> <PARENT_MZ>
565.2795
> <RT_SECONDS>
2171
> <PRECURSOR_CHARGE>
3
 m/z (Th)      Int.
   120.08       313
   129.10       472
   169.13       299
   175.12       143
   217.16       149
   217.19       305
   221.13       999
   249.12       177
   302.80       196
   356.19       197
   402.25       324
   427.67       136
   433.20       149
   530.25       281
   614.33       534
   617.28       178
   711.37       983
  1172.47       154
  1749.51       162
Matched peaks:
  175.12 y1
  402.25 y3
  614.33 y5
  711.37 y6
  356.19 y6++
  249.12 b2
  221.13 a2
  120.08 imm. F
Proposed sequence: TFEKSTM(ox)AAPPDNLR - strong
Intensity explained: 60%
Bond coverage: 5 of 14
Observed mass: 1692.817 Da
Termini: one end was not made by the enzyme

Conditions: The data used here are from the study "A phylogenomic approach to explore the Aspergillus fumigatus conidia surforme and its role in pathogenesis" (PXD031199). Experimental condition: material: conidial surface peptides (trypsin shaving); medium: potato dextrose agar. Peptides were produced with trypsin as the protease. Mass spectrometer: Q Exactive HF.